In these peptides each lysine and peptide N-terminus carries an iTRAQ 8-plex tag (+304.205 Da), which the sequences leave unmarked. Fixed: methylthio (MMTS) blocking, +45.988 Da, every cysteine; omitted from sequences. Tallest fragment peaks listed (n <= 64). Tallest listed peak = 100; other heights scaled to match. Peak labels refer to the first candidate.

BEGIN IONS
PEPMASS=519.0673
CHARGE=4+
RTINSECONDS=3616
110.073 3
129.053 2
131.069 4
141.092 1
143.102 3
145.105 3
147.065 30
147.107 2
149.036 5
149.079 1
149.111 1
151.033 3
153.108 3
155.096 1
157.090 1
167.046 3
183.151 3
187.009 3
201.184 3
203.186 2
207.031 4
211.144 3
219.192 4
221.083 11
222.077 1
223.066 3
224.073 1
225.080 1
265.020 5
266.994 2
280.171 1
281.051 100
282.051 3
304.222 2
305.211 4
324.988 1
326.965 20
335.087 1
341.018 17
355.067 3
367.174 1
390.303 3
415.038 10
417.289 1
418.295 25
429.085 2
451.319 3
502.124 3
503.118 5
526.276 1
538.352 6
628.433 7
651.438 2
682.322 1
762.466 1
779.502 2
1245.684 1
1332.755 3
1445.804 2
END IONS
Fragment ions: y1 +K at 451.32 | y2 +S at 538.35 | y3 +I at 651.44 | y4 +Q at 779.50 | y9 at 1332.76 | y10 +L at 1445.80 | b1 +I at 418.30 | b3 +PL at 628.43 | y4-NH3 at 762.47 | a1 at 390.30 | imm H at 110.07 | whole tag at 305.21
Best match: IPLLSDLTHQISK
Assignment confidence: 99%
Runners-up: n/a
Modified residues: only the fixed ones; Formula: C80[13C]14H161N23[15N]2O26; Monoisotopic mass: 2072.2455 Da; Error: -2.6 ppm; Bond coverage: 7 of 12; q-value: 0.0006; Species: Homo sapiens; Neutral mass: 2072.240 Da; Order not shown by the fragments: P2-L3, S5-H9

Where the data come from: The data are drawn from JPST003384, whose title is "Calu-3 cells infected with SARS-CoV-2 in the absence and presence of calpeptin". Species sampled: Homo sapiens. Sample details: strain: Calu-3; material: cells. Protease: trypsin. Analysis was carried out on TripleTOF 5600.